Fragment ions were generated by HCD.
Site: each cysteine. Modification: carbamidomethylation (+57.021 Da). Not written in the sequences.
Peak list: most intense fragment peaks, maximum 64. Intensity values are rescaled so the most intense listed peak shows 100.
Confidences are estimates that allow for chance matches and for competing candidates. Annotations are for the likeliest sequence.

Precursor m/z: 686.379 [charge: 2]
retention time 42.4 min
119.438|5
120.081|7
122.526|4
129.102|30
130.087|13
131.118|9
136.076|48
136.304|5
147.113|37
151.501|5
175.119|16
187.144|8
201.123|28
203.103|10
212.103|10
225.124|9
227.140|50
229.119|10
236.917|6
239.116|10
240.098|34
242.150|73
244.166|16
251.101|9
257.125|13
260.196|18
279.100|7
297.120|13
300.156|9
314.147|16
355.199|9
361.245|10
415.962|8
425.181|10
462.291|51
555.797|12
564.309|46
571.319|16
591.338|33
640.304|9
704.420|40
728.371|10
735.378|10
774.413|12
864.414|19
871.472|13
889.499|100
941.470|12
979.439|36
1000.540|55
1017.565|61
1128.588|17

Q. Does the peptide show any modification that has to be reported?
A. Yes, the peptide bears acetylation on the N-terminus.

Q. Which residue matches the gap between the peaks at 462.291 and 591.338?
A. Gap 129.047: glutamate (E), residue mass 129.043.

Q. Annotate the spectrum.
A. 147.113: y1 | 260.196: y2 | 361.245: y3 | 462.291: y4 | 591.338: y5 | 704.420: y6 | 889.499: y8 | 1017.565: y9 | 227.140: b2 | 355.199: b3 | 129.102: y1-H2O | 130.087: y1-NH3 | 1000.540: y9-NH3 | 1128.588: y10-NH3 | 564.309: y10-H2O^2+ | 203.103: int(TT) | 242.150: int(IQ) | 257.125: int(QQ) | 314.147: int(QQG)

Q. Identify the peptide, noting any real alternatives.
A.
- [+42.0106]-AIQQGQLETTLK - firm

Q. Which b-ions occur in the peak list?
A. b2 and b3.

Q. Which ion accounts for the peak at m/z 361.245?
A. m/z 361.245 = y3; the last 3 residues (TLK), charge 1+.

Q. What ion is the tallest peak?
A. The peak at m/z 889.499 is the ion y8, which here means the last 8 residues (GQLETTLK), charge 1+.